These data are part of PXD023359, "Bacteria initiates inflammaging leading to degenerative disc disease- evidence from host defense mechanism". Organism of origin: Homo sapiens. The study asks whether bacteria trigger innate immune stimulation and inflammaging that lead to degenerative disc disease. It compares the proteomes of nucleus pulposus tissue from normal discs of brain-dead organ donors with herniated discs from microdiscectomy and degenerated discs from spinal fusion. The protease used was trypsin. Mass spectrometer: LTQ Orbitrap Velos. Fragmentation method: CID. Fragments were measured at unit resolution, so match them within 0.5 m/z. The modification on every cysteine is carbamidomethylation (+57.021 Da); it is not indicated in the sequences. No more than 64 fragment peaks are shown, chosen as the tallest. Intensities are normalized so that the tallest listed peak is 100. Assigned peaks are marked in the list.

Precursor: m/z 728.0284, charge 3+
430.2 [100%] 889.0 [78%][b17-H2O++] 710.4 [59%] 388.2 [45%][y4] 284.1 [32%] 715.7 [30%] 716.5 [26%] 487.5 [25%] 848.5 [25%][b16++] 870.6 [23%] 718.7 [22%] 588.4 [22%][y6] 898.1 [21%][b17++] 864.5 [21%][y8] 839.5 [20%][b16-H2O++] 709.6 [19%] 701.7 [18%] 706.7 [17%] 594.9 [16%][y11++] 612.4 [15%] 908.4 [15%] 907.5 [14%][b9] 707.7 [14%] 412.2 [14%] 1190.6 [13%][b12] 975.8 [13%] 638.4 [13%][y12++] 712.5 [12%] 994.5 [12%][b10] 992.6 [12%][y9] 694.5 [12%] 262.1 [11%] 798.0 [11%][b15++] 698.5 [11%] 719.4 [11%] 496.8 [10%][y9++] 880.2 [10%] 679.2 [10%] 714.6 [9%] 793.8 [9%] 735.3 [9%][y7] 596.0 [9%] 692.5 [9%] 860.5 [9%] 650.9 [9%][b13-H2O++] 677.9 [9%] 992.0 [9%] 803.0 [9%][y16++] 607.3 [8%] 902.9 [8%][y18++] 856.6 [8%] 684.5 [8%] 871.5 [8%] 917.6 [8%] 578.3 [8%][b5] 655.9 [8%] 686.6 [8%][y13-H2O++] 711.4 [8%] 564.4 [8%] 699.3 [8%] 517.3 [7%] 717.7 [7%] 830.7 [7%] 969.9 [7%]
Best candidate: ITYGE[+14.0157]TGGNSPVQEFTVPGSK [0.85] / anything else [0.15]
PTMs: methylation on E5
Elemental formula: C96H148N24O34
Precursor mass error: +2.0 ppm
Matched intensity: 36%
Bond coverage: 10 of 20
Protein: Fibronectin (FN1, P02751)
Species: Homo sapiens
Stretches of unproven order: I1-Y3, G4-E5, T6-N9, P11-V12, P18-K21